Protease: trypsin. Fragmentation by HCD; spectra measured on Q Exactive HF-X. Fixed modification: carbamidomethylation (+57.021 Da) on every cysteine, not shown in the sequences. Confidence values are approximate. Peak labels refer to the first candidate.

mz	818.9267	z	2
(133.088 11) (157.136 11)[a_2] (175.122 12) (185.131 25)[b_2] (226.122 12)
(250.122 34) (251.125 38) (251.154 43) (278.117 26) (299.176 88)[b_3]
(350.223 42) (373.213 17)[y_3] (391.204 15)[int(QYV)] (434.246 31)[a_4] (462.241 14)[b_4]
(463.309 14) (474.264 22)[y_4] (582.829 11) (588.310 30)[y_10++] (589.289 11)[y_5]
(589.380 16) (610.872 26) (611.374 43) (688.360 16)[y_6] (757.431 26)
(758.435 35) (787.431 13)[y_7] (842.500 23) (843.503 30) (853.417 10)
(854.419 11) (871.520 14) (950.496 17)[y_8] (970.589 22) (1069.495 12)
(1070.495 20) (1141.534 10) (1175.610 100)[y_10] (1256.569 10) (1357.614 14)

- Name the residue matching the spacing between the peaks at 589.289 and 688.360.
  With a residue mass of 99.068, valine (V) matches the gap of 99.071.

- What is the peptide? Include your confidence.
  IANYPQYVVDTPEK (99%)

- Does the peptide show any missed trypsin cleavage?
  No missed cleavages.

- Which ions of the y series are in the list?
  y3, y4, y5, y6, y7, y8 and y10.